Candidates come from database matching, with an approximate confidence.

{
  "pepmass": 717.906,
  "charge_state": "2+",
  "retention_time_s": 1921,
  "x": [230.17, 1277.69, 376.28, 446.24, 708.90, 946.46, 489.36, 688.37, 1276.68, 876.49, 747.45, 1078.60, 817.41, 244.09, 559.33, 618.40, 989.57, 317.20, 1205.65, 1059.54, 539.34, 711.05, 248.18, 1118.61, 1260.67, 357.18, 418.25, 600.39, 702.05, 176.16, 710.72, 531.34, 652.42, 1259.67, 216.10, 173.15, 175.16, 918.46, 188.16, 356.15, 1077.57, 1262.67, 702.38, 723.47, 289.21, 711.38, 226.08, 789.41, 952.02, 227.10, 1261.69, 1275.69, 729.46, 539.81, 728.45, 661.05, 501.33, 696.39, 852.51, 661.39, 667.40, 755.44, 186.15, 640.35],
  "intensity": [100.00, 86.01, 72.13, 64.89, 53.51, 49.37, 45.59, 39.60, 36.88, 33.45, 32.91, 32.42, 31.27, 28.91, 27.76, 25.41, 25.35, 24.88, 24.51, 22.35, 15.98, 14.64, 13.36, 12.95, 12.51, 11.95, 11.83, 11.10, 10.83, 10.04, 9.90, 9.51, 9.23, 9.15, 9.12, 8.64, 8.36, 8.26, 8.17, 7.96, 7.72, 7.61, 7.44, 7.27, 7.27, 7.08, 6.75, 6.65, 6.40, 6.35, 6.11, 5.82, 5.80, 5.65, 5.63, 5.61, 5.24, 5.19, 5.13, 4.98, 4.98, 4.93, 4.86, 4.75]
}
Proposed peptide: [+229.1629]-SELEEELK[+229.1629] - highly likely / [+229.1629]-SEIEEELK[+229.1629] - less likely
I/L variants: identical fragment masses.
PTMs: a TMT 6/10/11-plex tag on the N-terminus and a TMT 6/10/11-plex tag on K8; Bond coverage: 7 of 7; Observed mass: 1433.797 Da; Order taken from the database: none
What each peak is under the best match: 230.17 -> cleaved tag, 289.21 -> a1, 317.20 -> b1, 376.28 -> y1, 418.25 -> a2, 446.24 -> b2, 489.36 -> y2, 531.34 -> a3, 559.33 -> b3, 600.39 -> y3-H2O, 618.40 -> y3, 688.37 -> b4, 708.90 -> precursor-H2O(2+), 747.45 -> y4, 789.41 -> a5, 817.41 -> b5, 876.49 -> y5, 918.46 -> a6, 946.46 -> b6, 989.57 -> y6, 1059.54 -> b7, 1118.61 -> y7

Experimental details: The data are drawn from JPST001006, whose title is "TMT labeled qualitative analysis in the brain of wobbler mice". The analysed material came from Mus musculus. The digest was prepared with trypsin. Spectra were acquired on Q Exactive.